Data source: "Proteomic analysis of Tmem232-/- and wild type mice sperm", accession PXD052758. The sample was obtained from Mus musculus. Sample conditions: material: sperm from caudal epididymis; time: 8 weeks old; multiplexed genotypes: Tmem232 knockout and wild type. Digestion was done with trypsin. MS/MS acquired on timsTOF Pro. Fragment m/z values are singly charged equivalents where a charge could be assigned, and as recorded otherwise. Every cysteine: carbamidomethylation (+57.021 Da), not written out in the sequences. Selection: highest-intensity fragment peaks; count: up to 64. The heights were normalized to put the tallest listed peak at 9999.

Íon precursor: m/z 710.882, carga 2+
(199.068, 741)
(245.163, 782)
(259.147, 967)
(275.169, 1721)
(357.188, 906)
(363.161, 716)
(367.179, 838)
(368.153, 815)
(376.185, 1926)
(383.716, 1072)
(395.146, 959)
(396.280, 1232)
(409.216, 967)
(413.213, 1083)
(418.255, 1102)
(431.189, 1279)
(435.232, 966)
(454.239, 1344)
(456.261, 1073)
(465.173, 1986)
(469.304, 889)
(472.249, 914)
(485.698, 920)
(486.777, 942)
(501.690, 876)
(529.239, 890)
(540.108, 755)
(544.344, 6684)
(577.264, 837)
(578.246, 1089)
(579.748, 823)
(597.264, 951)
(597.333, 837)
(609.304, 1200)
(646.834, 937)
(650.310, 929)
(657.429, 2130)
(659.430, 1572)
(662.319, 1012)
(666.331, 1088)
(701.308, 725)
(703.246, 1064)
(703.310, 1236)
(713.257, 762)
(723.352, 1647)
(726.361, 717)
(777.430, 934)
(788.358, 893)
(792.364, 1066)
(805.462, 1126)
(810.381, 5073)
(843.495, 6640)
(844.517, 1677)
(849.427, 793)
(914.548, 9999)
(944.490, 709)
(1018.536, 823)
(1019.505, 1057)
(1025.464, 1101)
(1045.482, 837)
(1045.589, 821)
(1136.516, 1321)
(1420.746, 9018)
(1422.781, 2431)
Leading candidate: LDFMAWLGVIQK
P(correct): 99%
Also possible: -
Mods: none
Explained intensity: 31%
Bond coverage: 6 of 11
Protein match: Arf-GAP with Rho-GAP domain, ANK repeat and PH domain-containing protein 1 (Arap1, Q4LDD4)
Position in protein: 942-953
Neutral mass: 1419.749 Da
Annotated peaks: 275.169 (y2), 376.185 (b3), 456.261 (internal WLGV), 544.344 (y5), 657.429 (y6), 843.495 (y7), 914.548 (y8), 1045.589 (y9)